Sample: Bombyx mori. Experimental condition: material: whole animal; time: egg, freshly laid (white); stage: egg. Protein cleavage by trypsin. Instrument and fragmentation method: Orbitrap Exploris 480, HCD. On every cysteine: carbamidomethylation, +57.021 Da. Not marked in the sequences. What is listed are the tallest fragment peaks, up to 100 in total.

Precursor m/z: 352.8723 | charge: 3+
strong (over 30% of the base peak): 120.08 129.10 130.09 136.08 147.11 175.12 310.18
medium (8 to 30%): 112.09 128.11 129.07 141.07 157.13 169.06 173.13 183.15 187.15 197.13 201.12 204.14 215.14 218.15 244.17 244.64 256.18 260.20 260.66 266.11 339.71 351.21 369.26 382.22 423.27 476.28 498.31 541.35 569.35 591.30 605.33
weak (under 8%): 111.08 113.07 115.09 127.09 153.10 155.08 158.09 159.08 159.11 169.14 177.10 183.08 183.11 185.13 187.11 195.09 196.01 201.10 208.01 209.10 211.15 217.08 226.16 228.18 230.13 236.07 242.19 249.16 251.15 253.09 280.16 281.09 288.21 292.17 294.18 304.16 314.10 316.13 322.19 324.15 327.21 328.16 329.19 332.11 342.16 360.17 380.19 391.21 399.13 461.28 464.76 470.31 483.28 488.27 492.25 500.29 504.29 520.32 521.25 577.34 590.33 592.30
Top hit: RVLEAHGFK
Posterior probability: 99%
Mods: none
Monoisotopic mass: 1055.5876 Da
Intensity explained: 39%
Neutral mass: 1055.595 Da
Order not fixed by the main ion series: R1-V2
Annotation:
R-NH3 immonium	112.09
F immonium	120.08
y(1)-H2O	129.10
y(1)-NH3	130.09
y(1)	147.11
a(2)	228.18
y(4)²⁺	244.64
b(2)	256.18
y(5)²⁺	280.16
y(2)	294.18
int HGF	342.16
y(3)	351.21
b(3)	369.26
b(7)²⁺	382.22
y(4)	488.27
b(4)	498.31
a(5)	541.35
b(5)	569.35